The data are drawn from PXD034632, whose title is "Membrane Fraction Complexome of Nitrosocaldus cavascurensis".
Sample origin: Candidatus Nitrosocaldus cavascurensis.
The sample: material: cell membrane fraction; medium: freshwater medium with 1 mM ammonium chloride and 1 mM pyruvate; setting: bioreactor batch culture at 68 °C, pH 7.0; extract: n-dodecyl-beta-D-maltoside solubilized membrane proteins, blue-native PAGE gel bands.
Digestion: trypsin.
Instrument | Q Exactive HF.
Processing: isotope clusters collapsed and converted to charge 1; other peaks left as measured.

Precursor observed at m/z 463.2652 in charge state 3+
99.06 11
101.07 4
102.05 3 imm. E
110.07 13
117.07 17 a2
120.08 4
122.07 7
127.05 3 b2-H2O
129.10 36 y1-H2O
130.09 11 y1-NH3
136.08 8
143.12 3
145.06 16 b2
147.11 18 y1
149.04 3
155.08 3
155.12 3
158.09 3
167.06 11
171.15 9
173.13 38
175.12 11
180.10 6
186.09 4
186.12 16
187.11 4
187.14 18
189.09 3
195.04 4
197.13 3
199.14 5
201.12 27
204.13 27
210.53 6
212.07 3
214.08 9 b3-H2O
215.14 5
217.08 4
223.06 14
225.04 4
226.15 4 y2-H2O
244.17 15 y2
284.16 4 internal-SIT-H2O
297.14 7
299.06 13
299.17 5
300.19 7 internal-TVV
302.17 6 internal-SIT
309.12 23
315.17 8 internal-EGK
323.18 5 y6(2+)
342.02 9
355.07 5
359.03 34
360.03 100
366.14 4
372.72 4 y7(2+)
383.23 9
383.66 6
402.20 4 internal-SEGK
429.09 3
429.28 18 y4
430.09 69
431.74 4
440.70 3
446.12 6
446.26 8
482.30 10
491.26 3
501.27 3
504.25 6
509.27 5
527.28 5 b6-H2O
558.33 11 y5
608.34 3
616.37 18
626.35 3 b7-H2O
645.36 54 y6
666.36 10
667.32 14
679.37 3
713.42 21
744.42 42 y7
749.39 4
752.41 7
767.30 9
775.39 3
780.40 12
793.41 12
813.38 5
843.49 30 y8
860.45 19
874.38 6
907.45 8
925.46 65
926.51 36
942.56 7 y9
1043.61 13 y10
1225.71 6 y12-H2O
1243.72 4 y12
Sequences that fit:
1) GSSITVVVSEGKPK, firm, 99%
Modifications: none
Theoretical neutral mass: 1386.7718 Da
Precursor mass error: +1.4 ppm
Share of listed intensity explained: 30%
Bond coverage: 10 of 13
Species: Candidatus Nitrosocaldus
Measured neutral mass: 1386.774 Da
Stretches of unproven order: G1-S2, S3-I4, G11-K12